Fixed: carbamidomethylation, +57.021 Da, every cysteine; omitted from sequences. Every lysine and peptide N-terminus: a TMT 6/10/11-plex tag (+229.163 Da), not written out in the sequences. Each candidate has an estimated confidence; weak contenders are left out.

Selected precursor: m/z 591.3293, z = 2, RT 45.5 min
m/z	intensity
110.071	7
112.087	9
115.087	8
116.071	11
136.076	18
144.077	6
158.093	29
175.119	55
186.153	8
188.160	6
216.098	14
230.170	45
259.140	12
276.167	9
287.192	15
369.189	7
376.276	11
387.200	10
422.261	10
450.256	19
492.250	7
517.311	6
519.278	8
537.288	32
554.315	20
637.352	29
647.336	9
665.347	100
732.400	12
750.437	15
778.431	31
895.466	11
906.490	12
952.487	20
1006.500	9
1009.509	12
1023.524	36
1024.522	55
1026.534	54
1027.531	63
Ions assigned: b4 (665.347); y1 (175.119); intact tag (230.170); b3 (537.288); b5 (778.431); a4 (637.352); y1-NH3 (158.093); b2 (450.256); immonium Y (136.076); b1 (287.192); a5 (750.437); SQ internal (216.098); b6 (906.490); y6 (732.400); y2-NH3 (259.140); y7 (895.466); y3-NH3 (387.200); a2 (422.261); immonium R-NH3 (112.087); b4-H2O (647.336); y2 (276.167); b3-H2O (519.278); YSQI internal (492.250); y4 (517.311)
Peptide call: GYSQIQTR
Estimated probability: 99%
Mods: only the fixed ones | Error: +3.1 ppm | Bonds covered: 7 of 7 | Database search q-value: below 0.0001 | Protein's organism: Drosophila melanogaster | Neutral mass: 1180.644 Da | Order not fixed by the main ion series: none

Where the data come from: Organism: Drosophila melanogaster. Conditions of this sample: extract: iPOND streptavidin pull-down of EdU-labelled nascent chromatin; multiplexed conditions: EdU pulse and thymidine chase replicates. The digesting enzyme was trypsin. The experiment used HCD for fragmentation.